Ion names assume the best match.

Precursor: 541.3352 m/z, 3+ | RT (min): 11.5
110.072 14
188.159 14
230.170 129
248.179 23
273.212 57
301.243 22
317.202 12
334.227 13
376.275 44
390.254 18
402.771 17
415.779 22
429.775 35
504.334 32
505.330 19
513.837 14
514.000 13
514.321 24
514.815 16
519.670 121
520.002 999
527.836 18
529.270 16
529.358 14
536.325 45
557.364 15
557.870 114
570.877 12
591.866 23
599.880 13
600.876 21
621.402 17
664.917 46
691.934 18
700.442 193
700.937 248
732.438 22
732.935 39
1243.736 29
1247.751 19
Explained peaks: 376.28 y1+ | 504.33 y2+ | 529.36 y5++ | 317.20 b1+ | 390.25 a2+ | 520.00 parent-CH4SO+++ | 230.17 whole tag
First choice: [TMT6plex]-STM[Oxidation]K[TMT6plex]PVQK[TMT6plex]
Confidence in the match: 90%
Mods: a TMT 6/10/11-plex tag on the N-terminus, oxidation on M3, a TMT 6/10/11-plex tag on K4 and a TMT 6/10/11-plex tag on K8 | Chemical formula: C63[13C]12H131N14[15N]3O19S | Calculated monoisotopic mass: 1620.9841 Da | Error: -0.2 ppm | Bond coverage: 4 of 7 | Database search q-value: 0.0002 | Protein: Endoplasmic reticulum chaperone BiP (HSPA5, Q90593) | Observed mass: 1620.984 Da | Stretches of unproven order: T2-M3, K4-V6

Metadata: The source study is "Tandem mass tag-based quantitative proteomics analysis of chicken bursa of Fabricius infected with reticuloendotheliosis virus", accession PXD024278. Source species: Gallus gallus. Sample details: strain: specific-pathogen-free chicken; material: bursa of Fabricius; fraction: 5. The proteins underwent trypsin digestion. Spectra were acquired by HCD fragmentation; the instrument was Q Exactive Plus.